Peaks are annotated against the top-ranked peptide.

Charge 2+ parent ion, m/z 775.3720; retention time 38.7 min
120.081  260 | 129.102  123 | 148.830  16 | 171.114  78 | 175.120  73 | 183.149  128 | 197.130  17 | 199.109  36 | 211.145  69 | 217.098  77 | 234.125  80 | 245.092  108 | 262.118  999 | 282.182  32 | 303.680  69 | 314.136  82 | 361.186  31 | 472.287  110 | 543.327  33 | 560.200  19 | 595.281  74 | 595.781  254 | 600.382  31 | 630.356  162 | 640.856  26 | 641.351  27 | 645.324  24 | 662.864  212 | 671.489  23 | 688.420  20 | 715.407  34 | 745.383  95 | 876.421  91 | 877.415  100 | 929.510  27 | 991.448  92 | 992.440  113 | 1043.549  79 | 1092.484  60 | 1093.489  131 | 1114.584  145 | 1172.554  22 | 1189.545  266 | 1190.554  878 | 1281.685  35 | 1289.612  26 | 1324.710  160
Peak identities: 175.120 (y1); 472.287 (y4); 745.383 (y7); 876.421 (y8); 991.448 (y9); 1092.484 (y10); 1189.545 (y11); 595.281 (y11++); 262.118 (b2); 361.186 (b3); 245.092 (b2-NH3); 234.125 (a2); 171.114 (PT-CO internal); 197.130 (VP internal); 199.109 (PT internal); 314.136 (PTD internal); 120.081 (imm F)
Match: FNVPTDMGSEPTVR, confident, 99%
PTMs: none
Formula: C66H104N18O23S
Matched intensity: 45%
Backbone bonds with an ion: 8 of 13
Protein match: Alpha-2-macroglobulin (DF015_09720, A0AB74DA37)
Position in protein: 656-669
Precursor neutral mass: 1548.729 Da
Stretches of unproven order: F1-N2, G8-E10, P11-V13

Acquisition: Derived from Burkholderia sp. H5.7(2011). Two Burkholderia strains isolated from uranium-contaminated soil were grown in microcosms with or without uranyl nitrate to study how they cope with uranium stress. Cell proteomes from treated and untreated cultures at day 1, the time of maximum uranium depletion, were compared by label-free shotgun proteomics alongside genome sequencing. The sample: strain: SRS-46; genome: SAMN08567954; material: cells; treatment: untreated (no uranium); dose: 0 µM uranium; time: 1 day; medium: 4 M medium with 0.04% yeast extract. Proteins were cut into peptides with trypsin. Source instrument: Q Exactive.